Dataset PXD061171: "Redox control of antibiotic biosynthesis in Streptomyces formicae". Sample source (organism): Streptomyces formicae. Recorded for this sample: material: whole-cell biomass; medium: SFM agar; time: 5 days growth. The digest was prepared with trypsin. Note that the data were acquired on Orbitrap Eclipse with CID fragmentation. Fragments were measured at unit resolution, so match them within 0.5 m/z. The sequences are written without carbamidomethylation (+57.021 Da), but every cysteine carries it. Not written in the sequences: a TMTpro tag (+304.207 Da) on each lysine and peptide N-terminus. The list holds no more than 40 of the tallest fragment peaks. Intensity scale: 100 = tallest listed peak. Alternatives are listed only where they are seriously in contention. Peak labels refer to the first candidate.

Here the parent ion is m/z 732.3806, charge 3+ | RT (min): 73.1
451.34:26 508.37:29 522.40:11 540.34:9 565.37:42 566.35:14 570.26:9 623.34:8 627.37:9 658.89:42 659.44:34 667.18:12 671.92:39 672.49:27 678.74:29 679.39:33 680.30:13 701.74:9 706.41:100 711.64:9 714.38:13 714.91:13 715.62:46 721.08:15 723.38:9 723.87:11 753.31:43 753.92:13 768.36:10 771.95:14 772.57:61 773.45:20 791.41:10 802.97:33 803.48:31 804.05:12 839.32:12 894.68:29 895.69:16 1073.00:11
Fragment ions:
667.18 → y5
768.36 → y6
839.32 → y7
679.39 → b11²⁺
714.91 → b12²⁺
627.37 → b4-H2O
Ranking: {"IAVGQIDIGNAATDM[Oxidation]TER": "very likely"}
Intensity explained: 10%
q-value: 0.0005
Source protein: Putative oxidoreductase (KY5_2289, A0A291Q748)
Residues: 185-202
Precursor neutral mass: 2194.120 Da
Order not shown by the fragments: I1-A11, D14-R18